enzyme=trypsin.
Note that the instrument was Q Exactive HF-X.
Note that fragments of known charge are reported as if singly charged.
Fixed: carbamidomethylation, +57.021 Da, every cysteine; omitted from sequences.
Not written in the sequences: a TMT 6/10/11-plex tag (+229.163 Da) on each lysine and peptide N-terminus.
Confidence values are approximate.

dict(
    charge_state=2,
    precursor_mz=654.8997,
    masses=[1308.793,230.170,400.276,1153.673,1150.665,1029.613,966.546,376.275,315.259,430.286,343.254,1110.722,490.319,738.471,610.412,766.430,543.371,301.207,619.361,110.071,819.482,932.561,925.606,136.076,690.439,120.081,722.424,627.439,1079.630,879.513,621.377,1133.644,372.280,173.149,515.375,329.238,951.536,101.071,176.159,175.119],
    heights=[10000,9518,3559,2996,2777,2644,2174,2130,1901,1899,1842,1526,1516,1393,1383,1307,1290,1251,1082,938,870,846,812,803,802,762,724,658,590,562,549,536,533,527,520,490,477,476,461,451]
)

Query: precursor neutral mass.
Applying (m/z − 1.00728) × 2 yields 1307.785 Da.

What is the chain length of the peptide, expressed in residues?
Length: 7 residues.

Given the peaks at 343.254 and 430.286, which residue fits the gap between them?
Subtraction gives 87.032, which matches the residue mass of serine (S) (87.032).

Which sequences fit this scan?
* ISLFENK (99%)

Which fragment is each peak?
p at 1308.793, cleaved tag at 230.170, y6 at 966.546, y1 at 376.275, a1 at 315.259, b2 at 430.286, b1 at 343.254, y2 at 490.319, y4 at 766.430, b3 at 543.371, y3 at 619.361, b5 at 819.482, b4 at 690.439, immonium F at 120.081, y5 at 879.513, a3 at 515.375

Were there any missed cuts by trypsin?
Zero missed sites.

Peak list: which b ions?
b1, b2, b3, b4 and b5.

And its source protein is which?
Beta/gamma crystallin domain-containing protein 1 (CRYBG1, Q9Y4K1), residues 681 to 687.

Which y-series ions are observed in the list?
y1, y2, y3, y4, y5 and y6.